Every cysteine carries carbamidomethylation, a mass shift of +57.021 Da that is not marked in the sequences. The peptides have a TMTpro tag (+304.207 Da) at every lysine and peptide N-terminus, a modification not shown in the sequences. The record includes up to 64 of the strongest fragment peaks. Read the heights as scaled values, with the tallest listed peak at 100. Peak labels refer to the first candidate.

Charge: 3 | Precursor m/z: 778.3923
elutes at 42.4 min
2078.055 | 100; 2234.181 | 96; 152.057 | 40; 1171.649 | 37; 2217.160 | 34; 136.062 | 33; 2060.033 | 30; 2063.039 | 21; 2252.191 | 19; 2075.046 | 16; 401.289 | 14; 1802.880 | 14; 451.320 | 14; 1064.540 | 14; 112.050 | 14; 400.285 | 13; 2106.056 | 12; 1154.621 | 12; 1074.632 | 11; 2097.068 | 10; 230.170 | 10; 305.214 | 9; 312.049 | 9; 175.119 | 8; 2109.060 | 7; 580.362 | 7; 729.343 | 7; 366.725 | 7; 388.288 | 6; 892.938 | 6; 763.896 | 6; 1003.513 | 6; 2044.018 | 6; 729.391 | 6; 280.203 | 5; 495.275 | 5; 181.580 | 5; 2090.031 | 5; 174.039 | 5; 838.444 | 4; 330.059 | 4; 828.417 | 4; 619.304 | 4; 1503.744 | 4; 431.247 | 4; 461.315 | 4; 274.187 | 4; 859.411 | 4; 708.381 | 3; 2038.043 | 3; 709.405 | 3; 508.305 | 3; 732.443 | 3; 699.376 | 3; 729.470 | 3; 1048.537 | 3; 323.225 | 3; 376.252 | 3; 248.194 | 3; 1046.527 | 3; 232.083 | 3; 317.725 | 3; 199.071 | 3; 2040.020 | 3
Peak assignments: 451.320 = y1 +K; 580.362 = y2 +E; 709.405 = y3 +E; 838.444 = y4 +E; 1064.540 = y6 +PE; 461.315 = b1 +R; 732.443 = b3 +RD; 366.725 = b3++; 431.247 = b4++ +E; 495.275 = b5++ +Q; 1046.527 = y6-H2O; 1503.744 = y10-H3PO4; 1171.649 = b7-H3PO4; 699.376 = b9-H3PO4++; 763.896 = b10-H3PO4++; 828.417 = b11-H3PO4++; 892.938 = b12-H3PO4++; 305.214 = cleaved tag
Suggested sequence: RRDEQLS[Phospho]PEEEEK
Posterior probability: 99%
Chemical formula: C82[13C]14H160N23[15N]4O37P | Monoisotopic mass: 2332.1557 Da | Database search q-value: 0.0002 | Protein match: Fos-related antigen 2 (Fosl2, P47930) | Organism: Mus musculus | Measured neutral mass: 2332.155 Da

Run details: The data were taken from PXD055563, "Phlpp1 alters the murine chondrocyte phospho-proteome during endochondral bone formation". The sample was obtained from Mus musculus. Sample details: material: chondrocytes; extract: phosphopeptide enriched (Fe-NTA); fraction: 06. The enzyme used for digestion was trypsin. Data acquired on Orbitrap Fusion Lumos.